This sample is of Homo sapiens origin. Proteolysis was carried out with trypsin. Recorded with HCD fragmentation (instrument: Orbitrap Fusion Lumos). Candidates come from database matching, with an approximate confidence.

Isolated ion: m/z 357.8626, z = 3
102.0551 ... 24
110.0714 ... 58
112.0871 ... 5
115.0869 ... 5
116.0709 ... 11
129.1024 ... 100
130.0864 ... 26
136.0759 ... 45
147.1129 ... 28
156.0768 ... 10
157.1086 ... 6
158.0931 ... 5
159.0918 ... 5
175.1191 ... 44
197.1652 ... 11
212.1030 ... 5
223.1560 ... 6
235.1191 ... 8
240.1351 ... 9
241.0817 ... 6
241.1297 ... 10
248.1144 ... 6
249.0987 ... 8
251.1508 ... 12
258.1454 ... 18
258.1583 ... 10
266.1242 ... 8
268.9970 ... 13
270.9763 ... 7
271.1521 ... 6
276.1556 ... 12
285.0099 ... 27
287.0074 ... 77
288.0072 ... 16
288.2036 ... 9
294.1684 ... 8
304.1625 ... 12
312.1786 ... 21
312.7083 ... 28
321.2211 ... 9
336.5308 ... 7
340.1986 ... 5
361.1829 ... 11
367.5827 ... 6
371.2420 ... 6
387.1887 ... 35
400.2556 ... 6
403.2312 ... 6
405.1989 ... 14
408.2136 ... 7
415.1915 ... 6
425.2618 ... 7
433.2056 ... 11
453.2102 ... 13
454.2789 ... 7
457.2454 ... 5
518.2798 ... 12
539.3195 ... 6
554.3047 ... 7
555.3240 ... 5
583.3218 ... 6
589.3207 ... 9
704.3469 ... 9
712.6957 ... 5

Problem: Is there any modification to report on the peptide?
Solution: Yes, it carries oxidation on M4.

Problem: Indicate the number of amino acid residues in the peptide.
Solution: Its length is 8 residues.

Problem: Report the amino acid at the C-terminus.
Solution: R (arginine).

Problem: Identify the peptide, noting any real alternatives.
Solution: TRLM[Oxidation]ELHR (99%)

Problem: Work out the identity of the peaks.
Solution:
- y1, 175.1191
- y2, 312.1786
- y3, 425.2618
- y4, 554.3047
- b2, 258.1583
- b3, 371.2420
- b4, 518.2798
- y1-H2O, 157.1086
- y1-NH3, 158.0931
- y2-H2O, 294.1684
- b2-NH3, 241.1297
- b4-CH4SO, 454.2789
- b5-CH4SO, 583.3218
- precursor-CH4SO^3, 336.5308
- immonium E, 102.0551
- immonium H, 110.0714
- immonium R-NH3, 112.0871